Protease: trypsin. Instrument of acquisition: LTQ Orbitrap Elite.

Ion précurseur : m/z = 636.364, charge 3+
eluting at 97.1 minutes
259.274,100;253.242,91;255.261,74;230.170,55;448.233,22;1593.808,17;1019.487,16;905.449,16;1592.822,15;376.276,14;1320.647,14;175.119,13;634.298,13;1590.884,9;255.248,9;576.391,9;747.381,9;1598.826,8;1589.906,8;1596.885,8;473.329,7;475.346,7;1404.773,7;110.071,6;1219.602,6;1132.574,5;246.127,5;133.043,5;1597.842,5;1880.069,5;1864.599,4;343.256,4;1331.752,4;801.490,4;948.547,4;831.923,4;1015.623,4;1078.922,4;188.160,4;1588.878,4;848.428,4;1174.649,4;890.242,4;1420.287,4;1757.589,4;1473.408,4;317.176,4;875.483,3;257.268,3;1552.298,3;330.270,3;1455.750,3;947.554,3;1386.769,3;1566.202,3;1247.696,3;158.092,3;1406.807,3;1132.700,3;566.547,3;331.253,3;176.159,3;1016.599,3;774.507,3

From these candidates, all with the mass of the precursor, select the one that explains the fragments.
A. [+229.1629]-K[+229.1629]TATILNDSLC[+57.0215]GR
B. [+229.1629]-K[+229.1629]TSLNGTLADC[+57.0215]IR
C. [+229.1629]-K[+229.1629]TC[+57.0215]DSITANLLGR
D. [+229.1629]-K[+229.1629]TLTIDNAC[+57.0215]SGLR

B, which is [+229.1629]-K[+229.1629]TSLNGTLADC[+57.0215]IR.

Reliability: 99%
Peak identities: imm C(cam) (133.043) | y1-NH3 (158.092) | y1 (175.119) | intact tag (230.170) | y3 (448.233) | y5 (634.298) | y6 (747.381) | y7 (848.428) | y8 (905.449) | y9 (1019.487) | y10 (1132.574) | y11 (1219.602) | y12 (1320.647)